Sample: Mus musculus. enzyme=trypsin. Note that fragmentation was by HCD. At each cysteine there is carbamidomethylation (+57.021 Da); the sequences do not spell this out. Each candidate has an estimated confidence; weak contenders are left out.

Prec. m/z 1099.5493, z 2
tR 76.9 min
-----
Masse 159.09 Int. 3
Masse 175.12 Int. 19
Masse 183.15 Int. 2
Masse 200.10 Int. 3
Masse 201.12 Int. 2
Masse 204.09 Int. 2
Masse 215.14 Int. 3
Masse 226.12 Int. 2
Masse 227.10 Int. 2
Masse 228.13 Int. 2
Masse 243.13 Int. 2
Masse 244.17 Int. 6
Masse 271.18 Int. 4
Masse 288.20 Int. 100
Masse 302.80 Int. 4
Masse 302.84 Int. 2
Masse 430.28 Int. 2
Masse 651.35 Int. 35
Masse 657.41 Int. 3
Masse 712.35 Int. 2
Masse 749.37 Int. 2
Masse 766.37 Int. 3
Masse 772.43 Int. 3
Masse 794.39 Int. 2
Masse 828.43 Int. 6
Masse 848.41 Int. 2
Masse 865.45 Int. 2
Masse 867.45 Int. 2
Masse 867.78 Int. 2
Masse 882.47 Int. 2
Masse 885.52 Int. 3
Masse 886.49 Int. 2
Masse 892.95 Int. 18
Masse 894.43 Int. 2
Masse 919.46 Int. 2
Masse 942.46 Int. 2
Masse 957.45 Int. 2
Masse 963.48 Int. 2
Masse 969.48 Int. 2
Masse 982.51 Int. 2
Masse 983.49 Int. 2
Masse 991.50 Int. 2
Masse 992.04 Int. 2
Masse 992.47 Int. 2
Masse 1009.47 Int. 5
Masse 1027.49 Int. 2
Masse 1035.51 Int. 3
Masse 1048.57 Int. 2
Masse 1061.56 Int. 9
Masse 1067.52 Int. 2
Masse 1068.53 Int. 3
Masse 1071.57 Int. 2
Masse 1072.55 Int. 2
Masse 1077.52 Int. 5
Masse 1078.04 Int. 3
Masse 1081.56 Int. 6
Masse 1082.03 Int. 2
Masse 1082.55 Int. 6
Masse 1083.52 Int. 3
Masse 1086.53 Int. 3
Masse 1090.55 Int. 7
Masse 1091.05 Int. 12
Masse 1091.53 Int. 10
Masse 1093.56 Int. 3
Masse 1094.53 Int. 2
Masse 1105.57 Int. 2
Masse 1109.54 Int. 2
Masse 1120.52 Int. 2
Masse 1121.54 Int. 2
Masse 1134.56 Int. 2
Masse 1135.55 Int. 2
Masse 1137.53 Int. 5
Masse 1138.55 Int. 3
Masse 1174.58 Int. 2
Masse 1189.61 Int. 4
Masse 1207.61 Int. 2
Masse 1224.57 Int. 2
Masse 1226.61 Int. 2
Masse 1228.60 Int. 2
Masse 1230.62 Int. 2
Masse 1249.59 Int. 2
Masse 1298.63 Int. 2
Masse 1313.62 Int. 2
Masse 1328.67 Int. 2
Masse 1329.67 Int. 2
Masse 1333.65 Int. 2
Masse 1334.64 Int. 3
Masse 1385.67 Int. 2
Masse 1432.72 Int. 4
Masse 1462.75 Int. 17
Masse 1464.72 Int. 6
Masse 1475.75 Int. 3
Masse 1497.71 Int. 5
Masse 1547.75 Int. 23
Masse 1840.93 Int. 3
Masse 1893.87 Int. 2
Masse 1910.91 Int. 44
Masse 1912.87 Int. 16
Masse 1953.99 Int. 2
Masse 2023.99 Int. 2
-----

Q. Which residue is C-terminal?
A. Arginine, R.

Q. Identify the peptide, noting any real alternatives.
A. GAAVDEYFRQPVVDTFDIR (prob. 99%)

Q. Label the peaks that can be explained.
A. 175.12: y1; 200.10: b3; 226.12: internal-QP; 271.18: y2-NH3; 288.20: y2; 651.35: y5; 766.37: y6; 828.43: y13²⁺; 848.41: y7-NH3; 865.45: y7; 892.95: y14²⁺; 1009.47: b9; 1035.51: y17²⁺; 1061.56: y9; 1090.55: precursor-H2O²⁺; 1091.05: precursor-NH3²⁺; 1109.54: a10; 1137.53: b10; 1189.61: y10; 1333.65: b12; 1432.72: b13; 1475.75: y12-NH3; 1547.75: b14; 1893.87: b17-NH3; 1910.91: b17; 2023.99: b18